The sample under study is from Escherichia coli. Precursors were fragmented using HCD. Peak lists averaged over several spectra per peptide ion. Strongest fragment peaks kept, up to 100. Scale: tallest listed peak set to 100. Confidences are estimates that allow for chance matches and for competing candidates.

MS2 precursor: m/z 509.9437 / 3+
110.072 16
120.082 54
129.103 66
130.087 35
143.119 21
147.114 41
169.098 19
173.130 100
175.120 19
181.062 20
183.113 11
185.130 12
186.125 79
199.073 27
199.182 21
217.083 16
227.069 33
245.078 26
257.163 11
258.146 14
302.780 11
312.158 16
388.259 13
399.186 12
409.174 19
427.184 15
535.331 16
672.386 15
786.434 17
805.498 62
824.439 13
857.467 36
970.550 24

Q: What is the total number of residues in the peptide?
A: 13 residues.

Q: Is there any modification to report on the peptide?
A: Negative.

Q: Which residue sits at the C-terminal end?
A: Lysine, K.

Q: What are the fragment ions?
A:
  147.114 y1
  388.259 y3
  535.331 y4
  672.386 y5
  786.434 y6
  857.467 y7
  970.550 y8
  245.078 b2
  129.103 y1-H2O
  130.087 y1-NH3
  257.163 y2-H2O
  258.146 y2-NH3
  227.069 b2-H2O
  427.184 b4-H2O
  217.083 a2
  185.130 int. LA
  399.186 int. NHF
  110.072 Imm-H
  120.082 Imm-F

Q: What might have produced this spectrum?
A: EDISLLANHFLQK
Assignment confidence: 0.99
Runners-up: none in contention

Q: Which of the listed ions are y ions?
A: y1, y3, y4, y5, y6, y7 and y8.

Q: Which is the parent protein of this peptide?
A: Regulatory protein AtoC (atoC, Q06065), residues 321 to 333.

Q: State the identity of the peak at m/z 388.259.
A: The signal at m/z 388.259 is annotated y3: the last 3 residues (LQK), charge 1+.